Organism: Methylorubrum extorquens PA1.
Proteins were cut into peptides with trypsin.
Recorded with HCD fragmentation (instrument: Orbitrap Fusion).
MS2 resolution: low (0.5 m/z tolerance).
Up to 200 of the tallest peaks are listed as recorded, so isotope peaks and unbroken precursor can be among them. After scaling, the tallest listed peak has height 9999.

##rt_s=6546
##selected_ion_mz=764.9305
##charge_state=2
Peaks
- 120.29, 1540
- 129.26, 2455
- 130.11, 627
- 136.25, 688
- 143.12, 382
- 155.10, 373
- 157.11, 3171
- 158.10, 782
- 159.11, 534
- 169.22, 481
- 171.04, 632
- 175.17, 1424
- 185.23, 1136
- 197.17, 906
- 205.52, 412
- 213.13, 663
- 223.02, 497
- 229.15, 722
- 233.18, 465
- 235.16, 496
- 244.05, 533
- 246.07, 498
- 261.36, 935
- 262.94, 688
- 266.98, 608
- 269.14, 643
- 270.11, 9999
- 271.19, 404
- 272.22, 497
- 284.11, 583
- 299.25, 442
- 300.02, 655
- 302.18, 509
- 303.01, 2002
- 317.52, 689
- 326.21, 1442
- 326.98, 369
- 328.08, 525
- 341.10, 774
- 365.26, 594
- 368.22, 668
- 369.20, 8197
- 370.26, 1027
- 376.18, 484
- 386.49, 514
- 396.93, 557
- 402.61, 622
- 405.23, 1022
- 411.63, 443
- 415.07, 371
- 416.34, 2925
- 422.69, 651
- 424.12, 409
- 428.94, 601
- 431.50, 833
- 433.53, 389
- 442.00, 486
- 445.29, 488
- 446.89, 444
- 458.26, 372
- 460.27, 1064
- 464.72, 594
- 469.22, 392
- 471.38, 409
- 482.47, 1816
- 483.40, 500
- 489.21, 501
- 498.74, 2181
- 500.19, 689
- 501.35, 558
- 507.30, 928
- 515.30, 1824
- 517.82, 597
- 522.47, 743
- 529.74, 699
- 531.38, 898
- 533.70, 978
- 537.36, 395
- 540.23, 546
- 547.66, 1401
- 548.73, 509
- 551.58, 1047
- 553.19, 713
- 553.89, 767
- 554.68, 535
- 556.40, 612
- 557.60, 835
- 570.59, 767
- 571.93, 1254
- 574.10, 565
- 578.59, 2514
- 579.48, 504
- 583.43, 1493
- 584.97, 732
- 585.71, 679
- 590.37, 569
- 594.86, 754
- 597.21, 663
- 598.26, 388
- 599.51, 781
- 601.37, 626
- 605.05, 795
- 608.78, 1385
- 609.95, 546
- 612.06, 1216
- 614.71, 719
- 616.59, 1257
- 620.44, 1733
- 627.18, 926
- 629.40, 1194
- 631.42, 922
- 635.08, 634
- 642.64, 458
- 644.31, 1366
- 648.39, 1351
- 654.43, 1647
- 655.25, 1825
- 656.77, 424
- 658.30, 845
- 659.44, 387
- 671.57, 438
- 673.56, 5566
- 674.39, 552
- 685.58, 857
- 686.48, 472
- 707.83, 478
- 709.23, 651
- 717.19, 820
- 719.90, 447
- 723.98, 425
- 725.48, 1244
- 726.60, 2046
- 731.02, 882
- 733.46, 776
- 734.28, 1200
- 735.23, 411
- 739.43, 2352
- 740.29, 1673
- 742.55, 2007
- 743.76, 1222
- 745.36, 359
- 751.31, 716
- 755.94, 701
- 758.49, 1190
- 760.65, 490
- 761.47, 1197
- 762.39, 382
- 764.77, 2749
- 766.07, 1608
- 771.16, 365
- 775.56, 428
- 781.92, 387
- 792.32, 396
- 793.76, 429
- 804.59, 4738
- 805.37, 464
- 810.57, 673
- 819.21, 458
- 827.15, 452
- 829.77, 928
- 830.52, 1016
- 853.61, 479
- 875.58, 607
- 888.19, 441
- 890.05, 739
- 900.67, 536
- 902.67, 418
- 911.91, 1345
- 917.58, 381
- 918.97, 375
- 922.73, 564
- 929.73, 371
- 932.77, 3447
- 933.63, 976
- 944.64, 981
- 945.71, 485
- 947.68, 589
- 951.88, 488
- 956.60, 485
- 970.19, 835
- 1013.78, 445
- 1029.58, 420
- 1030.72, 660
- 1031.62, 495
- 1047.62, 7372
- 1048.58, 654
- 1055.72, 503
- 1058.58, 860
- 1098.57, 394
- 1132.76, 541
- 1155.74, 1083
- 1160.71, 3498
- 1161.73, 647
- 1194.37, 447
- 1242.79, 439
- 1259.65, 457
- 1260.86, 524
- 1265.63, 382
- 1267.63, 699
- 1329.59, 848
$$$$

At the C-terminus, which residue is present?
R, that is, arginine.

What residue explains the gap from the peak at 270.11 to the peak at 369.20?
The spacing of 99.09 matches valine (V), whose residue mass is 99.07.

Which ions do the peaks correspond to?
129.26 -> a1 | 157.11 -> b1 | 175.17 -> y1 | 270.11 -> b2 | 303.01 -> y2 | 369.20 -> b3 | 370.26 -> b3+i | 416.34 -> y3 | 482.47 -> b4 | 483.40 -> b4+i | 515.30 -> y4 | 616.59 -> y5 | 654.43 -> b6 | 673.56 -> y6 | 674.39 -> y6+i | 725.48 -> b7 | 804.59 -> y7 | 875.58 -> y8 | 932.77 -> y9 | 933.63 -> y9+i | 1029.58 -> y10-H2O | 1047.62 -> y10 | 1048.58 -> y10+i | 1160.71 -> y11 | 1161.73 -> y11+i

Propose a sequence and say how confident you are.
[Carbamyl]-ILVLDGAMGTVIQR (confidence 0.90)

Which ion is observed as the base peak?
Identity of m/z 270.11: b2 - the first 2 residues (IL), charge 1+.

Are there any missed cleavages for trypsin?
No, none.